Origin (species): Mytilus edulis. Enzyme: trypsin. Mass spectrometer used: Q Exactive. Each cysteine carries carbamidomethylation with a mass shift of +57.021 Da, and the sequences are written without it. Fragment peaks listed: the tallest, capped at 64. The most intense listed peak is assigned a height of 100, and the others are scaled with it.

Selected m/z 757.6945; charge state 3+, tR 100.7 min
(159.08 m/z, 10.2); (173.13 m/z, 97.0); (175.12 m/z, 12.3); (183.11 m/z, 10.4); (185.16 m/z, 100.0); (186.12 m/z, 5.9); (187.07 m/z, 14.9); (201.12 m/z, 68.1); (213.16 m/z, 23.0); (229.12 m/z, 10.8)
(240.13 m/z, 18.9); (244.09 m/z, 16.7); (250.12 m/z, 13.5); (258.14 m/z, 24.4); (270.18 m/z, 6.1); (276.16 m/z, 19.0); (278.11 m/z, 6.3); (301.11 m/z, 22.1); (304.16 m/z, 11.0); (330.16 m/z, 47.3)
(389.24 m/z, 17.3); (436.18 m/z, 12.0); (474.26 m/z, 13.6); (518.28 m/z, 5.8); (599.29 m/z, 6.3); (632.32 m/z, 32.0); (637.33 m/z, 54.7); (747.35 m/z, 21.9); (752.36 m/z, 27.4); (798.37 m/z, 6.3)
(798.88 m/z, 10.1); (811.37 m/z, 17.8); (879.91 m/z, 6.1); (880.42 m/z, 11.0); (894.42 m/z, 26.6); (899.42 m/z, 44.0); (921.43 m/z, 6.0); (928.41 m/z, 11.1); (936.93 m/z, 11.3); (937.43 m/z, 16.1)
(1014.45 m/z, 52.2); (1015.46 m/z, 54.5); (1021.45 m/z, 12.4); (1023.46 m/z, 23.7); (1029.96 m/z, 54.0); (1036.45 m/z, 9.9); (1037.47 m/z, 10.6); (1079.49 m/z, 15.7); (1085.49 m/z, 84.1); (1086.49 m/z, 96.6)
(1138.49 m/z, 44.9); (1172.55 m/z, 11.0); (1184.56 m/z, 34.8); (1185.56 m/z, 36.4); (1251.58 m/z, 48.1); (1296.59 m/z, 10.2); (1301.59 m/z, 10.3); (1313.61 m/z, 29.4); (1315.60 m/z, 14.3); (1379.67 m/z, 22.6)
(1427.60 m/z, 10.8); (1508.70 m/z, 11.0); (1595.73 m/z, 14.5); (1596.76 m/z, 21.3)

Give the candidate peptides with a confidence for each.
{"LVGENYSEKLDEFDNELEK": 0.99}

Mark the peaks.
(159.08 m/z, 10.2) ?; (173.13 m/z, 97.0) ?; (175.12 m/z, 12.3) ?; (183.11 m/z, 10.4) ?; (185.16 m/z, 100.0) a2+; (186.12 m/z, 5.9) ?; (187.07 m/z, 14.9) ?; (201.12 m/z, 68.1) ?; (213.16 m/z, 23.0) b2+; (229.12 m/z, 10.8) ?
(240.13 m/z, 18.9) ?; (244.09 m/z, 16.7) ?; (250.12 m/z, 13.5) ?; (258.14 m/z, 24.4) y2-H2O+; (270.18 m/z, 6.1) b3+; (276.16 m/z, 19.0) y2+; (278.11 m/z, 6.3) ?; (301.11 m/z, 22.1) internal GEN; (304.16 m/z, 11.0) ?; (330.16 m/z, 47.3) ?
(389.24 m/z, 17.3) y3+; (436.18 m/z, 12.0) ?; (474.26 m/z, 13.6) ?; (518.28 m/z, 5.8) y4+; (599.29 m/z, 6.3) ?; (632.32 m/z, 32.0) y5+; (637.33 m/z, 54.7) ?; (747.35 m/z, 21.9) y6+; (752.36 m/z, 27.4) ?; (798.37 m/z, 6.3) y13++
(798.88 m/z, 10.1) ?; (811.37 m/z, 17.8) b14-H2O++; (879.91 m/z, 6.1) y14++; (880.42 m/z, 11.0) y14++ 13C; (894.42 m/z, 26.6) y7+; (899.42 m/z, 44.0) ?; (921.43 m/z, 6.0) ?; (928.41 m/z, 11.1) y15-NH3++; (936.93 m/z, 11.3) y15++; (937.43 m/z, 16.1) y15++ 13C
(1014.45 m/z, 52.2) ?; (1015.46 m/z, 54.5) ?; (1021.45 m/z, 12.4) y17-NH3++; (1023.46 m/z, 23.7) y8+; (1029.96 m/z, 54.0) y17++; (1036.45 m/z, 9.9) ?; (1037.47 m/z, 10.6) ?; (1079.49 m/z, 15.7) y18++; (1085.49 m/z, 84.1) ?; (1086.49 m/z, 96.6) ?
(1138.49 m/z, 44.9) y9+; (1172.55 m/z, 11.0) ?; (1184.56 m/z, 34.8) ?; (1185.56 m/z, 36.4) ?; (1251.58 m/z, 48.1) y10+; (1296.59 m/z, 10.2) ?; (1301.59 m/z, 10.3) ?; (1313.61 m/z, 29.4) ?; (1315.60 m/z, 14.3) ?; (1379.67 m/z, 22.6) y11+
(1427.60 m/z, 10.8) ?; (1508.70 m/z, 11.0) y12+; (1595.73 m/z, 14.5) y13+; (1596.76 m/z, 21.3) ?